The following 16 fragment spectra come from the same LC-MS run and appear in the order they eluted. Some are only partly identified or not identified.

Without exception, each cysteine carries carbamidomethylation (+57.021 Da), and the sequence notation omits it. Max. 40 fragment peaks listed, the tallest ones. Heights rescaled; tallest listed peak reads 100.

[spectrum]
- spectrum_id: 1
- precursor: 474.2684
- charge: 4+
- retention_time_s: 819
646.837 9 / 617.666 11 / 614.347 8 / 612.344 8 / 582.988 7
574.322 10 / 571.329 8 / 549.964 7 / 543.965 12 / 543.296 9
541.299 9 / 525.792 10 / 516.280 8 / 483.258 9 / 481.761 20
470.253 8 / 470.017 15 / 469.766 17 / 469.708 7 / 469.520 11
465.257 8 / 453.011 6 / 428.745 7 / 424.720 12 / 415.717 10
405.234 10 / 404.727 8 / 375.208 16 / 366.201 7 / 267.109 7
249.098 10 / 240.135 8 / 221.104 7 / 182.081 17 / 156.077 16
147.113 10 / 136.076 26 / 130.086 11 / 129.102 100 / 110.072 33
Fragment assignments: no ion series assigned
Assignment: no reliable match

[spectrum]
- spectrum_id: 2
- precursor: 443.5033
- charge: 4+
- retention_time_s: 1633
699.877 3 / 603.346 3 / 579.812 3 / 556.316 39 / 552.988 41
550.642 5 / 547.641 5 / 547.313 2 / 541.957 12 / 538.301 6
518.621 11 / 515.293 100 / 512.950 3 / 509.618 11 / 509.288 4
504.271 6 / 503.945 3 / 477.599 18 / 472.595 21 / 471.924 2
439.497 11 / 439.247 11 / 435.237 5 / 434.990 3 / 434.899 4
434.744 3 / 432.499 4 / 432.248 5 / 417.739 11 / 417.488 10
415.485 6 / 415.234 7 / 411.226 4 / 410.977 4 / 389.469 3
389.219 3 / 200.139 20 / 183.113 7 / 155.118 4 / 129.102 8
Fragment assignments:
200.139 a2
439.247 prec-NH3 4+
439.497 prec-NH3 4+ 13C
472.595 y12 3+
515.293 y9 2+
552.988 y14 3+
579.812 y10 2+
603.346 y5
699.877 y12-NH3 2+
Assignment: NLKTREGNVRVSREL
Match probability: 98%
Mass error: -1.1 ppm

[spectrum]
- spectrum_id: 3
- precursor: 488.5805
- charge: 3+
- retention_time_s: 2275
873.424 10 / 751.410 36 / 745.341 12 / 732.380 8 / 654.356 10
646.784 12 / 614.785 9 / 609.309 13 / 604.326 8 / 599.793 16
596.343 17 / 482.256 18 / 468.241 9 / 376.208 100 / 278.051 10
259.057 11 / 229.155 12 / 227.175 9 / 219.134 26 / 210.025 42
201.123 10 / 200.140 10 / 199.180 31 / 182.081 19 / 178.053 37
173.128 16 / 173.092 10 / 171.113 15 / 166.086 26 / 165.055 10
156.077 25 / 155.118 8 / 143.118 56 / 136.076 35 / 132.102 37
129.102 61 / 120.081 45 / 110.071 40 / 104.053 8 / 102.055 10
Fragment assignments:
132.102 y1
201.123 y2-H2O
219.134 y2
614.785 b12-NH3 2+
745.341 b7
873.424 b8
Assignment: GTGNRCVKGDSLSL
Match probability: 90%
Mass error: -0.1 ppm
Source protein: Double-stranded RNA-specific adenosine deaminase (ADAR, P55265)

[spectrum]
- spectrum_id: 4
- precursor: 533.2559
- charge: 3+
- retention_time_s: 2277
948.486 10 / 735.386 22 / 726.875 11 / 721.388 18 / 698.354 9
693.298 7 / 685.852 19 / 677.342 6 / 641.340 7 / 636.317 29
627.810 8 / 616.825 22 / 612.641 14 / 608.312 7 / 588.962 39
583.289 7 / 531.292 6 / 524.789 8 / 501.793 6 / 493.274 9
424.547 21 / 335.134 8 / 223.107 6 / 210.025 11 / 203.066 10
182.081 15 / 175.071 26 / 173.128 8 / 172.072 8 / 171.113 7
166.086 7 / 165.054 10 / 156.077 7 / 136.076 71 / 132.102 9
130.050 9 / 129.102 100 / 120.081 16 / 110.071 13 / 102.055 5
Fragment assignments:
132.102 y1
136.076 immonium Y
175.071 a2
203.066 b2
335.134 internal YGN
531.292 y9 2+
608.312 y11-NH3 2+
616.825 y11 2+
698.354 y12 2+
948.486 y8
Assignment: DSYGNICGQKNTKL
Match probability: 85%
Mass error: -6.7 ppm
Source protein: Choline transporter-like protein 1 (SLC44A1, Q8WWI5)

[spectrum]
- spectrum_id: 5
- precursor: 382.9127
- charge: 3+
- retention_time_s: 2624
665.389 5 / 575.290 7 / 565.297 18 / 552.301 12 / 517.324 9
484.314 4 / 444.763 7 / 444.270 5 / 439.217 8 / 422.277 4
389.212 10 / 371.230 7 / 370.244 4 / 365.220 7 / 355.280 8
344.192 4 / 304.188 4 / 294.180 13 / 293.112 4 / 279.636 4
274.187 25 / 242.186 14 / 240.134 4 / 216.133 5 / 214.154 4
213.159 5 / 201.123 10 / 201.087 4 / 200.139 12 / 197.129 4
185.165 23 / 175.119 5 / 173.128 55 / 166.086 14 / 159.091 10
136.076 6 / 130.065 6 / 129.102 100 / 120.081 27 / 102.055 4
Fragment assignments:
102.055 immonium E
120.081 immonium F
166.086 y1
242.186 b2
294.180 y2
370.244 b3
371.230 internal EIK
422.277 y3
444.270 y7-H2O 2+
444.763 y7-NH3 2+
484.314 internal IEIK
517.324 y8 2+
Assignment: LKQIEIKKF
Match probability: 85%
Mass error: -0.8 ppm

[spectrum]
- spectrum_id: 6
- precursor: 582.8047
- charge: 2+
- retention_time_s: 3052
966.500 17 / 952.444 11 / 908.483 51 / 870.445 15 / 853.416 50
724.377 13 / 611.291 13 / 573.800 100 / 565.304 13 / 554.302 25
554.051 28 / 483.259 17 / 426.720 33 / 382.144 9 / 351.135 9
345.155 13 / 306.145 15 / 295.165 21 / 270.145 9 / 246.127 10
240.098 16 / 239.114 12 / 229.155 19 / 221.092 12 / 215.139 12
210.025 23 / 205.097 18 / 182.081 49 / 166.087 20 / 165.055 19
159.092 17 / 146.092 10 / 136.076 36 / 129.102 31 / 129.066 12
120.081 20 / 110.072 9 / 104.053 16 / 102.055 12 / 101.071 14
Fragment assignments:
101.071 a1
102.055 immonium E
136.076 immonium Y
182.081 y1
239.114 b2-H2O
240.098 b2-NH3
295.165 y2
306.145 b5-NH3 2+
426.720 b7-H2O 2+
483.259 b8-H2O 2+
573.800 prec-H2O 2+
611.291 b5-NH3
724.377 b6-NH3
853.416 b7-NH3
870.445 b7
908.483 y7
966.500 b8-NH3
Assignment: QQSQRLELY
Match probability: 90%
Mass error: +1.2 ppm
Source protein: Nondiscriminating glutamyl-tRNA synthetase EARS2, mitochondrial (EARS2, Q5JPH6)

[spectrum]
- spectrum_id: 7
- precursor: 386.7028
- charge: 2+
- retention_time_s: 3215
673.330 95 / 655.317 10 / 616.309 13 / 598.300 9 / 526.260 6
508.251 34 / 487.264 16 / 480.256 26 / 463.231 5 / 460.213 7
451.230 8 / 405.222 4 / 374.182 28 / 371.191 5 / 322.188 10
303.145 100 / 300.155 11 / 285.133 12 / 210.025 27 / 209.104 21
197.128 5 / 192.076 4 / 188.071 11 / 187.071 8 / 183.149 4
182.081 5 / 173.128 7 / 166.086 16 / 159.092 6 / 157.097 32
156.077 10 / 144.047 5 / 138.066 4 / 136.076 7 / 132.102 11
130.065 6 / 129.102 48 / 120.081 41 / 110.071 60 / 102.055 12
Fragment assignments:
102.055 immonium E
110.071 immonium H
120.081 immonium F
129.102 a2
157.097 b2
166.086 y1
187.071 internal GE
209.104 internal AH
285.133 y2-H2O
300.155 internal GEL
303.145 y2
322.188 internal LAH
371.191 internal GELA
374.182 y3
451.230 internal ELAH
487.264 y4
598.300 y5-H2O
616.309 y5
655.317 y6-H2O
673.330 y6
Assignment: VGELAHF
Match probability: 98%
Mass error: -0.6 ppm
Source protein: Neuronal pentraxin-1 (NPTX1, Q15818)

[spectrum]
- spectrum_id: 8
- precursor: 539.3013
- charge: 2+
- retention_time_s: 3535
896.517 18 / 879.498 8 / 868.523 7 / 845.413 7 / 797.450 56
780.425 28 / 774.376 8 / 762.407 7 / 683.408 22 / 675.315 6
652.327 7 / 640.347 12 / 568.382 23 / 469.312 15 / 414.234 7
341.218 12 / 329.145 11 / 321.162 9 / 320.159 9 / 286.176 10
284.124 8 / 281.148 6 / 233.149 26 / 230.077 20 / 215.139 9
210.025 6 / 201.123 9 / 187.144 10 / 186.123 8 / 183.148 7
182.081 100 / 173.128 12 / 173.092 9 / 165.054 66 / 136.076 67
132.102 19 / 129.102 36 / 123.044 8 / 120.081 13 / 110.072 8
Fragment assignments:
136.076 immonium Y
182.081 y1
230.077 internal DN
281.148 y2
329.145 internal VDN
341.218 internal VQL
469.312 b4
568.382 b5
683.408 b6
780.425 b7-NH3
797.450 b7
868.523 a8
879.498 b8-NH3
896.517 b8
Assignment: KVQLVDNVY
Match probability: 98%
Mass error: +1.3 ppm
Source protein: Cytoplasmic protein NCK2 (NCK2, O43639)

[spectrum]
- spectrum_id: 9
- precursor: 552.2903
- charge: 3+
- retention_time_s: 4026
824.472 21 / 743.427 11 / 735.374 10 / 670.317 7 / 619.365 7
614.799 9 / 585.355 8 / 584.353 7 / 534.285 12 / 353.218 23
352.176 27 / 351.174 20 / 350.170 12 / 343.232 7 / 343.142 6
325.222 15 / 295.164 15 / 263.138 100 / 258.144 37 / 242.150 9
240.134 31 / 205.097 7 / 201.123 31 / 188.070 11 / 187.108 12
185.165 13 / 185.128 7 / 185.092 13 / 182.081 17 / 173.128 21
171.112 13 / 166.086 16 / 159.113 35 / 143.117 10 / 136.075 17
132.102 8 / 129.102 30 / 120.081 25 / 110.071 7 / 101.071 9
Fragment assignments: no ion series assigned
Assignment: no reliable match

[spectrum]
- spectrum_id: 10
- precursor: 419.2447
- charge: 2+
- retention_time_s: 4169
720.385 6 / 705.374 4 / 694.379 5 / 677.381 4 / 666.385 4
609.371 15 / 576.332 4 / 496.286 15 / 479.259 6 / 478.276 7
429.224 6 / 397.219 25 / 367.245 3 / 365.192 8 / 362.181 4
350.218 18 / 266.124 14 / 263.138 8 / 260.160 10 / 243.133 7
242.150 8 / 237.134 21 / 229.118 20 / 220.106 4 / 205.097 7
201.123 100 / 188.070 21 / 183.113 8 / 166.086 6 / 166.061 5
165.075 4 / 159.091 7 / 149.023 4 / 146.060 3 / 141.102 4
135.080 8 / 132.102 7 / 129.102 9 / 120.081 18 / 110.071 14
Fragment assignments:
110.071 immonium H
132.102 y1
201.123 a2
229.118 b2
237.134 internal VH
242.150 y2-H2O
243.133 y2-NH3
260.160 y2
266.124 internal HQ
350.218 internal IVH
365.192 internal VHQ
397.219 y3
478.276 y4-H2O
479.259 y4-NH3
496.286 y4
609.371 y5
Assignment: DLIVHQL
Match probability: 90%
Mass error: -0.9 ppm

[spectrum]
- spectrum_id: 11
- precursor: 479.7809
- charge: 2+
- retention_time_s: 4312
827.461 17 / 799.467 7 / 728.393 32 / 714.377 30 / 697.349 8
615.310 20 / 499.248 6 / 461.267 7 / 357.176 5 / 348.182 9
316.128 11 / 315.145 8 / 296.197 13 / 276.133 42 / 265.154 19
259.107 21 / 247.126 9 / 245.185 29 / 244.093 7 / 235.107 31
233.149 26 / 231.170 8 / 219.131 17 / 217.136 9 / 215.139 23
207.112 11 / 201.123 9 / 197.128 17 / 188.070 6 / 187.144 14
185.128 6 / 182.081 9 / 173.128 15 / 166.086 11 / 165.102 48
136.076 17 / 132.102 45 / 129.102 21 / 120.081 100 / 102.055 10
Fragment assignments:
102.055 immonium E
132.102 y1
245.185 y2
697.349 b7-NH3
714.377 b7
799.467 a8
827.461 b8
Assignment: SKAALNELL
Match probability: 30%
Competing matches: TVREEVLL (15%); KGTALENLL (5%)
Different peptides fit this precursor.

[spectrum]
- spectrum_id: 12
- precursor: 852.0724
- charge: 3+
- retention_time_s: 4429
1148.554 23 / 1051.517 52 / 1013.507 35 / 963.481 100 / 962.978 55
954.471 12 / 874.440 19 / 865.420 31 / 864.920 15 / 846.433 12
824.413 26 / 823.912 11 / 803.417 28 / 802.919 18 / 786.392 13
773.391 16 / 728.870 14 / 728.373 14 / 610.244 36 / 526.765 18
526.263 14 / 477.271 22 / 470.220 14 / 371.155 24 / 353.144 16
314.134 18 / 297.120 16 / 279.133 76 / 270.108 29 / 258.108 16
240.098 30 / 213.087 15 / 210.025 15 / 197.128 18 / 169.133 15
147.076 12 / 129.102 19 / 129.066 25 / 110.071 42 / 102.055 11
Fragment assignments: no ion series assigned
Assignment: unassigned

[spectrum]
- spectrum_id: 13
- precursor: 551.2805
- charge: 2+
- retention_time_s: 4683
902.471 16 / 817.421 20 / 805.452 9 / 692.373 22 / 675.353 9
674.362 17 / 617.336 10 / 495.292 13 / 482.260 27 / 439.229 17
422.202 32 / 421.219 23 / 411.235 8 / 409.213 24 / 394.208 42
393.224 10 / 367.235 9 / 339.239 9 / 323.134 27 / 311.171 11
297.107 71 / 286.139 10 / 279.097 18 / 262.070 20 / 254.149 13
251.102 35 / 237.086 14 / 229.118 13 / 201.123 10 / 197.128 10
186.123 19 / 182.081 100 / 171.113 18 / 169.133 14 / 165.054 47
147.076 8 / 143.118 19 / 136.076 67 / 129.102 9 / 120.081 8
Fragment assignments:
136.076 immonium Y
143.118 internal GI-CO
169.133 internal VP-CO
171.113 internal GI
182.081 y1
197.128 internal VP
201.123 internal ID-CO
229.118 internal ID
254.149 internal PVG
279.097 y2-H2O
286.139 internal GID
297.107 y2
311.171 internal PNV
323.134 b3-NH3
367.235 internal PVGI
411.235 a4
421.219 b4-H2O
422.202 b4-NH3
439.229 b4
482.260 internal PVGID
617.336 b6-H2O
674.362 b7-H2O
692.373 b7
805.452 b8
902.471 b9-H2O
Assignment: QPNVPVGIDY
Match probability: 90%
Mass error: -3.4 ppm
Source protein: Matrin-3 (MATR3, P43243)

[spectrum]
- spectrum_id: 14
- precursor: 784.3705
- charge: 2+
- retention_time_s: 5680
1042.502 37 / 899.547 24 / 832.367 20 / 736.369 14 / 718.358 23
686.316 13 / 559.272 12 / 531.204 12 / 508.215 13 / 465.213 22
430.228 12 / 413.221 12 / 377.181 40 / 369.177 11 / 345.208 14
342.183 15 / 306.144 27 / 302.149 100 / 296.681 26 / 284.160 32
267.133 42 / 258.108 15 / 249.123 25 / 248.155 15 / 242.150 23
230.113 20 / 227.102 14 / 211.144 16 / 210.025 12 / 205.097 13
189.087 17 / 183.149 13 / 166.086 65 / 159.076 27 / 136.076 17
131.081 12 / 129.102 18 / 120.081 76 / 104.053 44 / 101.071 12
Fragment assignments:
101.071 immonium Q
104.053 immonium M
120.081 immonium F
131.081 internal TG-CO
159.076 internal TG
166.086 y1
183.149 internal PL-CO
189.087 b2
211.144 internal PL
230.113 internal AGT
242.150 internal IQ
249.123 y2-H2O
258.108 internal QE
267.133 y2
284.160 b3-H2O
306.144 y3-H2O
342.183 internal PLM
377.181 y4-H2O
413.221 internal PLMA
430.228 b4
559.272 b5
718.358 y7-H2O
736.369 y7
832.367 b8
1042.502 b10
Assignment: TSIQETGDPLMAGTF
Match probability: 99%
Mass error: +1.8 ppm
Source protein: Mannose-P-dolichol utilization defect 1 protein (MPDU1, O75352)

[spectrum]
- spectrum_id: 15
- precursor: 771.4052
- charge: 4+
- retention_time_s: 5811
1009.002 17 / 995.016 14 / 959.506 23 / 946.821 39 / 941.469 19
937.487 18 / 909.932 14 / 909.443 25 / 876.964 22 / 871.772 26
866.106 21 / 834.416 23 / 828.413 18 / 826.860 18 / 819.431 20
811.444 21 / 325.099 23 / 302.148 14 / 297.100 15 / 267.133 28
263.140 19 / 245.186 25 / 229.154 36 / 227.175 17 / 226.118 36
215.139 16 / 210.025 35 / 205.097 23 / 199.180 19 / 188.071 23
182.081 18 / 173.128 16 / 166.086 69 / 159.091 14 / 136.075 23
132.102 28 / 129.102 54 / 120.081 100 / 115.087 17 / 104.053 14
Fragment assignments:
132.102 y1
136.075 immonium Y
227.175 y2-H2O
245.186 y2
828.413 b8
871.772 b23 3+
876.964 y15-NH3 2+
909.443 b16 2+
946.821 b25 3+
Assignment: GLSARDLDELSRYPEDKITPENLPQIL
Match probability: 60%

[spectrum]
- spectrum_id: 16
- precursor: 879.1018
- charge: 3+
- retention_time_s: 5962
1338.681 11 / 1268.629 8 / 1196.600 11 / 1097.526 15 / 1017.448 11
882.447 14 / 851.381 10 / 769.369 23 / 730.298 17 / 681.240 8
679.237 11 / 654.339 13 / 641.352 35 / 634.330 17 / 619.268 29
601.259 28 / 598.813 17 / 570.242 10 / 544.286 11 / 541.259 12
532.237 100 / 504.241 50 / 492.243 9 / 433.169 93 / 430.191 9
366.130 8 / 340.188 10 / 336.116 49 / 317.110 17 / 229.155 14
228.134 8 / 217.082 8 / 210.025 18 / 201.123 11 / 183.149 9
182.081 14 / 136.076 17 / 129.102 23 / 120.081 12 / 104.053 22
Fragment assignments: no ion series assigned
Assignment: none found

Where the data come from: Sample from Homo sapiens. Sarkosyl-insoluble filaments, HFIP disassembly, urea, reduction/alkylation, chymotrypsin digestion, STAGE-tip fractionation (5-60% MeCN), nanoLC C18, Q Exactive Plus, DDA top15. Cleavage enzyme: chymotrypsin. The spectra come from Q Exactive Plus, and fragmentation was by HCD.